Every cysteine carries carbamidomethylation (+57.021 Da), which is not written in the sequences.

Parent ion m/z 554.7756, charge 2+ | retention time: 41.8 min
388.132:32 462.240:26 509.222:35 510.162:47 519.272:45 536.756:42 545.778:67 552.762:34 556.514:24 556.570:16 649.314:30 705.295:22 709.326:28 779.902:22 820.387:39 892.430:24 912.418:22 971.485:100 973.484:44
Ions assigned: y5 (519.27), y9 (971.49), b6 (705.30), y6-NH3 (649.31), prec-H2O++ (545.78)
Best hit: HFTGFDISGK
Confidence in the match: very likely
Modified residues: none
Theoretical neutral mass: 1107.5349 Da
Error: +1.6 ppm
Cleavages seen: 3 of 9
From protein: Lysine--tRNA ligase (lysS, A0A1M6S5N8)
Protein's organism: Flavobacterium johnsoniae
Measured neutral mass: 1107.537 Da
Residues the ladder does not order: F2-F5, I7-K10

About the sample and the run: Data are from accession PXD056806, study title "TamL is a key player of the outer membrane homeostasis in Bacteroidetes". The material is from Flavobacterium johnsoniae. Conditions of this sample: medium: CYE medium. The sample was digested using trypsin. The measurements were made on timsTOF Pro.